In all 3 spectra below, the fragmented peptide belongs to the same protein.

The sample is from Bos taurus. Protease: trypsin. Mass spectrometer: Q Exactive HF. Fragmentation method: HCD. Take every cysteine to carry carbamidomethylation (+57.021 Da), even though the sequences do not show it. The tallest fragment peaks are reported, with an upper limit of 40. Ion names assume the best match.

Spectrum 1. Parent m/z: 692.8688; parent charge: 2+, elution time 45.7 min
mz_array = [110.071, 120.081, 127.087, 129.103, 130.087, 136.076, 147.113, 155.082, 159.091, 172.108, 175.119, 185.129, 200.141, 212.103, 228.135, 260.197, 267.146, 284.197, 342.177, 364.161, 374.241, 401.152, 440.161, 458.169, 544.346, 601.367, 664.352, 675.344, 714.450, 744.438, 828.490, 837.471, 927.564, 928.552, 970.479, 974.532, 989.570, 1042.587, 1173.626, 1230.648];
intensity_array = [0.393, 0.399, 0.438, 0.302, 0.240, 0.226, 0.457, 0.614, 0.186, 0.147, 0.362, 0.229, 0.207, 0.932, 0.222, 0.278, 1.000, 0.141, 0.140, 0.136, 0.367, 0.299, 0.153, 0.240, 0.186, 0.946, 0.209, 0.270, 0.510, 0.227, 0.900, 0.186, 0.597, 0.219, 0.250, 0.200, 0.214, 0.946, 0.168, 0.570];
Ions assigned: 147.113 (y1 +K); 260.197 (y2 +L); 374.241 (y3 +N); 544.346 (y5 +GL); 601.367 (y6 +G); 714.450 (y7 +L); 828.490 (y8 +N); 927.564 (y9 +V); 1042.587 (y10 +D); 1173.626 (y11 +M); 1230.648 (y12 +G); 664.352 (y13²⁺ +P); 155.082 (b2 +GP); 212.103 (b3 +G); 458.169 (b5 +MD); 129.103 (y1-H2O); 130.087 (y1-NH3); 440.161 (b5-H2O); 127.087 (a2); 200.141 (internal NL-CO); 228.135 (internal NL); 342.177 (internal NLGG); 401.152 (internal PGMD)
Top candidate: GPGMDVNLGGLNLK
Posterior probability: 0.99
Could also be: n/a

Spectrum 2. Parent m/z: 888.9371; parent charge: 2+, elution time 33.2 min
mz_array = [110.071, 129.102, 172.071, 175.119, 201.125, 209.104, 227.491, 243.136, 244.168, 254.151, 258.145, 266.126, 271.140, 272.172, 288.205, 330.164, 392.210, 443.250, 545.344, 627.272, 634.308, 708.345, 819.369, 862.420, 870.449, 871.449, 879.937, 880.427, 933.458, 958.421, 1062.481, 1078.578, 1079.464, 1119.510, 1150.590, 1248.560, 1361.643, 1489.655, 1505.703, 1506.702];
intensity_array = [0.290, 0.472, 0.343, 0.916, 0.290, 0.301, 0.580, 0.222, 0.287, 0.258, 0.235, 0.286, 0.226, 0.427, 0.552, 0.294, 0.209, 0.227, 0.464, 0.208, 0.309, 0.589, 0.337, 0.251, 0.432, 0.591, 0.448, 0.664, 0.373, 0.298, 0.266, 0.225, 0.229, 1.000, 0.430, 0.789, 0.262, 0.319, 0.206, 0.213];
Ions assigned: 244.168 (y2 +PK); 634.308 (y6); 862.420 (y8 +EV); 933.458 (y9 +A); 1062.481 (y10 +E); 1119.510 (y11 +G); 1248.560 (y12 +E); 1361.643 (y13 +L); 1505.703 (y15 +GS); 129.102 (y1-H2O); 254.151 (b3-H2O); 879.937 (parent-H2O²⁺); 880.427 (parent-NH3²⁺); 258.145 (internal SLG); 1506.702 (y15 iso1)
Top candidate: ASLGSLEGEAEVDTSSPK
Posterior probability: 0.90
Could also be: n/a

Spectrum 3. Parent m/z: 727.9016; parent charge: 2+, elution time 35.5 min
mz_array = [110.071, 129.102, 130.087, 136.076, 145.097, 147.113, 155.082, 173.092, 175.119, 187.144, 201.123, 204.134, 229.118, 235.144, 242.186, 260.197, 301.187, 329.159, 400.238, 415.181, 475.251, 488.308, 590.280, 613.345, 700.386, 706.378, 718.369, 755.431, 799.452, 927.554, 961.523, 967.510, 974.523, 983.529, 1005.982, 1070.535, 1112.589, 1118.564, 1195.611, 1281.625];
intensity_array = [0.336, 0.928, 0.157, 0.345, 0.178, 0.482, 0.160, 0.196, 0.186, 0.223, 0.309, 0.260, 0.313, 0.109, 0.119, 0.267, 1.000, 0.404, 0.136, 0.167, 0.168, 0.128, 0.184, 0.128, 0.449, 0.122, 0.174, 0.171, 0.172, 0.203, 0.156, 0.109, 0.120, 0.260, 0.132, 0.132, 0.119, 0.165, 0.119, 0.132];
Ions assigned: 147.113 (y1 +K); 260.197 (y2 +L); 488.308 (y4 +VE); 700.386 (y6 +PD); 799.452 (y7 +V); 927.554 (y8 +K); 229.118 (b2 +VE); 415.181 (b4 +GE); 755.431 (b7 +IKV); 967.510 (b9 +PD); 1195.611 (b11 +VE); 129.102 (y1-H2O); 130.087 (y1-NH3); 242.186 (y2-H2O); 475.251 (b9-H2O²⁺); 201.123 (a2)
Top candidate: VEGEIKVPDVELK
Posterior probability: 0.90
Could also be: n/a

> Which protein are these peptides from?
AHNAK nucleoprotein (AHNAK, A0A3Q1NE82).